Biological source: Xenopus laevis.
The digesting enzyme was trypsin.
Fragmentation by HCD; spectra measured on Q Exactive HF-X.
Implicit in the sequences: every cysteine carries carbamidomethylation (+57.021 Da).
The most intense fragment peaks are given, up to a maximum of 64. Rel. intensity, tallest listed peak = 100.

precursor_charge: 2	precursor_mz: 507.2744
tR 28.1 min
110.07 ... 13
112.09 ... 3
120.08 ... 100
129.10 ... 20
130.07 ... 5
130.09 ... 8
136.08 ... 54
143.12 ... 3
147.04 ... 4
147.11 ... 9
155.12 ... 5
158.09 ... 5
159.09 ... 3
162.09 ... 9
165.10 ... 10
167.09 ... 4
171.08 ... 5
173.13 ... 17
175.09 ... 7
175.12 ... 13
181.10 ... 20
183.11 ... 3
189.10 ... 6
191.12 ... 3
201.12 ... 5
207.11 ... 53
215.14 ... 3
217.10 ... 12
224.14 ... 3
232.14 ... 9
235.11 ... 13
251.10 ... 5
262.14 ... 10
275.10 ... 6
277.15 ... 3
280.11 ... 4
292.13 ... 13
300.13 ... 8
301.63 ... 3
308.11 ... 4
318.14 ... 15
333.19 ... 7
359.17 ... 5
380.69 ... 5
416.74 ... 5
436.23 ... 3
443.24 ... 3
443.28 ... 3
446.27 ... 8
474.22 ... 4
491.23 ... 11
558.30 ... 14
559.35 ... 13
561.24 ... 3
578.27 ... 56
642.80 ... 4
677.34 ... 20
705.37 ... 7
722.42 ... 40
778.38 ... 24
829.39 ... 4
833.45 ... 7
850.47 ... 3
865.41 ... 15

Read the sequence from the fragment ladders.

Precursor m/z 507.2744, charge 2+, neutral mass 1012.534 Da.

y-ion series, C-terminus onward, starting at 19.018 (water plus a proton):
y1 175.12: +156.10 = R
y2 232.14: +57.02 = G
y3 333.19: +101.05 = T
y4 446.27: +113.08 = L/I
y5 559.35: +113.08 = L/I
y6 722.42: +163.07 = Y
y7 850.47: +128.05 = Q
Delta mass, final y ion to intact peptide (MH+): 163.07 = Y

The peptide in the match is YQYLITGR, at 1012.534 Da by calculation. Telling L from I takes more than these masses.

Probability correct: 0.99
Fragment assignments: [(175.12, "y1 +R"), (232.14, "y2 +G"), (333.19, "y3 +T"), (446.27, "y4 +I"), (559.35, "y5 +L"), (722.42, "y6 +Y"), (850.47, "y7 +Q"), (292.13, "b2 +YQ"), (158.09, "y1-NH3"), (833.45, "y7-NH3"), (416.74, "y7-H2O++"), (275.10, "b2-NH3"), (112.09, "immonium R-NH3"), (136.08, "immonium Y")]